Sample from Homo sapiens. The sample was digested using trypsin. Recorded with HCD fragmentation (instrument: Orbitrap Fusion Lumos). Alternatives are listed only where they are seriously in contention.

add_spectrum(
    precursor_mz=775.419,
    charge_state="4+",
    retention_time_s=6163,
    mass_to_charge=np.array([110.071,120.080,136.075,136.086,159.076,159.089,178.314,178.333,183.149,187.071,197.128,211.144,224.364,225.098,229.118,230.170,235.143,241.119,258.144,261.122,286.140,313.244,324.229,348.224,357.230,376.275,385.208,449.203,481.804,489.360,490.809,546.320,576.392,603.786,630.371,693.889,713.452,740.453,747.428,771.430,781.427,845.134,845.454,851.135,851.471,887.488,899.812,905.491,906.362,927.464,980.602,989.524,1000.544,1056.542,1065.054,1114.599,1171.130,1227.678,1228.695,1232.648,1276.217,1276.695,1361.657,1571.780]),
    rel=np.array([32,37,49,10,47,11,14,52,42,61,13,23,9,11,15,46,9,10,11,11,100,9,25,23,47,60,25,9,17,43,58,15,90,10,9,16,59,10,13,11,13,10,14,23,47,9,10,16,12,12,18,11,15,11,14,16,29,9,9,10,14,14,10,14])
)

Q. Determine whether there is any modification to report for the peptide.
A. Yes, the following: a TMT 6/10/11-plex tag on K25.

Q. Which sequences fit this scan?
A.
1. DAVVYPILVEFTREVEEEPGIHSLK(tmt) 99%

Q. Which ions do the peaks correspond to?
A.
mz,ion
286.140,b3
576.392,y3
187.071,b2
376.275,y1
713.452,y4
490.809,y7^2+
136.075,immonium Y
357.230,y4^2+
159.076,a2
851.471,y20^3+ iso1
230.170,cleaved tag
489.360,y2
183.149,internal PI-CO
120.080,immonium F
110.071,immonium H
1171.130,y18^2+
324.229,internal PIL
385.208,b4
348.224,y4-H2O^2+
211.144,internal PI
851.135,y20^3+
980.602,y7
481.804,y7-H2O^2+
905.491,y21^3+
1114.599,y17^2+
546.320,y8-H2O^2+
229.118,internal VE
1000.544,y15^2+
1065.054,y16^2+
1276.217,y20^2+
1056.542,y16-NH3^2+
258.144,a3
261.122,internal YP
225.098,internal HS
1227.678,y19^2+

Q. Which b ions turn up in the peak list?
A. b2, b3 and b4.